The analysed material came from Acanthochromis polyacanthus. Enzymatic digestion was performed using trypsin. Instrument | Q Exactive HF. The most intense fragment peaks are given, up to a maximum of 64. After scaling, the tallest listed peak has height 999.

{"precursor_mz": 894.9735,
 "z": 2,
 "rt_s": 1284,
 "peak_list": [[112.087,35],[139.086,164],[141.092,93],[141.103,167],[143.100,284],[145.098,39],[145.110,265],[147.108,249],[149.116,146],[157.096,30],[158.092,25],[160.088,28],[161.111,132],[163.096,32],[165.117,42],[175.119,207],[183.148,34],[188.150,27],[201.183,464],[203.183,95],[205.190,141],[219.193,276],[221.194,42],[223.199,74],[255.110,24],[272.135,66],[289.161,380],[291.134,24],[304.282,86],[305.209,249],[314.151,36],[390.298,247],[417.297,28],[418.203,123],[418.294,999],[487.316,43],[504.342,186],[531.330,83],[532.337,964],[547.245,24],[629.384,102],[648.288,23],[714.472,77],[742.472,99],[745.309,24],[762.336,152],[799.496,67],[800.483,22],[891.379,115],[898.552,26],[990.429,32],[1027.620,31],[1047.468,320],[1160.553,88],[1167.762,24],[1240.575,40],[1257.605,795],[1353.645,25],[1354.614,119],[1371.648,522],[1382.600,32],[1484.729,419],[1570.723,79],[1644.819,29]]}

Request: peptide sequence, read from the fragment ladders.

Precursor at m/z 894.9735 and 2+, hence neutral mass 1787.932 Da.

y ions: C-terminus first, starting mass water plus a proton (19.018):
y1 175.119: +156.101 = R
y2 289.161: +114.042 = N
y3 418.203: +129.042 = E
y4 547.245: +129.042 = E
y5 648.288: +101.043 = T
y6 762.336: +114.048 = N
y7 891.379: +129.043 = E
y 1047.468: +156.089 = a gap that may be R, or G + V (this step gives no order)
y 1160.553: +113.085 = L/I
y 1257.605: +97.052 = P
y 1371.648: +114.043 = N
Spacing between the final y ion and MH+: 417.29 = L/I with the terminal +304.21

b ions in order from the N-terminus, measured from a proton (1.007):
b1 418.294: +417.287 = L/I with the terminal +304.21
b2 532.337: +114.043 = N
b3 629.384: +97.047 = P
b4 742.472: +113.088 = L/I
b5 799.496: +57.024 = G
b6 898.552: +99.056 = V

For the matched peptide, [iTRAQ8plex]-LNPIGVENTEENR, the calculated mass is 1787.932 Da. The ladders do not distinguish L from I.

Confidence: 99%
Assigned peaks: 112.087 = imm. R-NH3, 157.096 = int GV, 158.092 = y1-NH3, 175.119 = y1, 272.135 = y2-NH3, 289.161 = y2, 305.209 = cleaved tag, 390.298 = a1, 418.203 = y3, 418.294 = b1, 504.342 = a2, 532.337 = b2, 547.245 = y4, 629.384 = b3, 648.288 = y5, 742.472 = b4, 745.309 = y6-NH3, 762.336 = y6, 799.496 = b5, 891.379 = y7, 898.552 = b6, 1027.620 = b7, 1047.468 = y9, 1160.553 = y10, 1240.575 = y11-NH3, 1257.605 = y11, 1353.645 = y12-H2O, 1354.614 = y12-NH3, 1371.648 = y12